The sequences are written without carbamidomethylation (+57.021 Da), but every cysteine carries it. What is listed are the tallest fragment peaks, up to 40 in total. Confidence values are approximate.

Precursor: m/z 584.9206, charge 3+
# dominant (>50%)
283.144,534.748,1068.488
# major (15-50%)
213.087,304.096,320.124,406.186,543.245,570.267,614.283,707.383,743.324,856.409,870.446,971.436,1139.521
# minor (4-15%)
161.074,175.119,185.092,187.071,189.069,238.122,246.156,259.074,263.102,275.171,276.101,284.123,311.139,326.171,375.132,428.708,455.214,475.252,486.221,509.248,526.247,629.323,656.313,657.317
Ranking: {"YFDGMAPDLEAHCAR": "very high, 99%"}
Modifications: only the fixed ones | Monoisotopic mass: 1751.7396 Da | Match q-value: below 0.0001 | Species: Ruegeria pomeroyi
Interpreted peaks: [(283.144, "a2+"), (1068.488, "y9+"), (534.748, "y9++"), (614.283, "y5+"), (304.096, "int DGM"), (213.087, "int PD"), (856.409, "y7+"), (743.324, "y6+"), (543.245, "y4+"), (971.436, "y8+"), (570.267, "y10++"), (406.186, "y3+"), (1139.521, "y10+"), (320.124, "int FDG"), (428.708, "y7++"), (326.171, "int PDL"), (175.119, "y1+"), (189.069, "int GM"), (185.092, "int PD-CO"), (311.139, "b2+"), (246.156, "y2+"), (526.247, "int PDLEA"), (263.102, "int FD"), (455.214, "int PDLE"), (375.132, "int DGMA"), (486.221, "y8++"), (284.123, "int APD"), (161.074, "int GM-CO")]

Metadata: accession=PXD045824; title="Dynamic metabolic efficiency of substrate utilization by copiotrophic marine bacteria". Species listed for the study: Alteromonas macleodii and Ruegeria pomeroyi DSS-3. Experimental condition: strain: DSS-3; material: cells; medium: glucose + acetate. The protease here was trypsin. The mass spectrometer was Orbitrap Fusion.